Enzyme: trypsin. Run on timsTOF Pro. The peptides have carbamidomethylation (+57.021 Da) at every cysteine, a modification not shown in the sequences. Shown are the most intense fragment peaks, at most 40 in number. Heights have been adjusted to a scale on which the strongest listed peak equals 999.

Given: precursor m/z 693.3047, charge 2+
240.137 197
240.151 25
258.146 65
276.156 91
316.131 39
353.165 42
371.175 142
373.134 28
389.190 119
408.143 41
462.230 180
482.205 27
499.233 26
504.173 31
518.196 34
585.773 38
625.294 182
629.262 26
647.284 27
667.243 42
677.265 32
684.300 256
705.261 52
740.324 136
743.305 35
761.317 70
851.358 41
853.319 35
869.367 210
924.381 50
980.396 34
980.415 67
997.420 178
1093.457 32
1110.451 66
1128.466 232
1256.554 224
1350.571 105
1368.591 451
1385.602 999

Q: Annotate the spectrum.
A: 240.137 (b2-H2O) | 258.146 (b2) | 276.156 (y2) | 316.131 (internal WE) | 371.175 (b3-H2O) | 373.134 (internal QED) | 389.190 (b3) | 408.143 (internal EDY) | 462.230 (y3) | 499.233 (b4-H2O) | 504.173 (internal MQED) | 625.294 (y4) | 629.262 (b5-NH3) | 684.300 (parent-H2O^2) | 740.324 (y5) | 743.305 (b6-H2O) | 761.317 (b6) | 851.358 (y6-H2O) | 869.367 (y6) | 924.381 (b7) | 980.396 (y7-NH3) | 997.420 (y7) | 1110.451 (b8) | 1128.466 (y8) | 1256.554 (y9) | 1385.602 (parent)

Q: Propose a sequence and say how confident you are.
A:
1) EKMQEDYWEK (prob. 0.99)

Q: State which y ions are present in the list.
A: y2, y3, y4, y5, y6, y7, y8 and y9.